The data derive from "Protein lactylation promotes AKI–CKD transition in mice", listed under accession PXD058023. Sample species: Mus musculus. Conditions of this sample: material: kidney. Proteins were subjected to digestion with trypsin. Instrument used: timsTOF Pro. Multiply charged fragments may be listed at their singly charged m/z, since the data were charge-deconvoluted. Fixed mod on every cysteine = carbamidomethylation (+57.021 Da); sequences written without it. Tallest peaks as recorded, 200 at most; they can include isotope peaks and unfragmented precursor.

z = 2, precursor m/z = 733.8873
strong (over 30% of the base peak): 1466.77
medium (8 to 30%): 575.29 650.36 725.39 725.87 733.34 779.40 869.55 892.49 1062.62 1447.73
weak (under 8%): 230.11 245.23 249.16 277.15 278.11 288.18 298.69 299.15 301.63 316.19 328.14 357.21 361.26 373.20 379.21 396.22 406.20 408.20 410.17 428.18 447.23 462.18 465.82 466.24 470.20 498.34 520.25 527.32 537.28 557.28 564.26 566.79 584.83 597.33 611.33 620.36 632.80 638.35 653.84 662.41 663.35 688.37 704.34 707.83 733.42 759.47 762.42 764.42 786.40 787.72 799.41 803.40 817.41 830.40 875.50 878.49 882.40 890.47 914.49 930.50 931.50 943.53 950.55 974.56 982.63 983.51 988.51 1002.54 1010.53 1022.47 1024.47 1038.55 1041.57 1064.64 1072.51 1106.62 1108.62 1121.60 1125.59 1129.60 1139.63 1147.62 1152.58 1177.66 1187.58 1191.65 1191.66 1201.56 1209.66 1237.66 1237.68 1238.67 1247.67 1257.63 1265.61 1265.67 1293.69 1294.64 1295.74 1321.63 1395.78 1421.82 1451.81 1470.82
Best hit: AGTMK(+86.04)LELAQYR
Match probability: 0.90
Other contenders: none close
Molecular formula: C64H107N17O20S
Theoretical neutral mass: 1465.7599 Da
Mass error: +0.1 ppm
Explained intensity: 50%
Cleavages seen: 8 of 11
Protein match: ATP synthase F(1) complex subunit alpha, mitochondrial (Atp5f1a, Q03265)
Organism: Mus musculus
Observed mass: 1465.760 Da
Peptide ends: one end was not made by the enzyme
Marked peaks: 230.11 b3, 447.23 TMK(+86.04) internal, 466.24 y3, 520.25 y4-NH3, 537.28 y4, 557.28 b5-H2O, 575.29 b5, 650.36 y5, 688.37 b6, 725.39 prec-NH3++, 779.40 y6, 799.41 b7-H2O, 817.41 b7, 892.49 y7, 930.50 b8, 983.51 b9-H2O, 1106.62 y8, 1129.60 b10, 1237.66 y9, 1238.67 y9 isotope, 1466.77 prec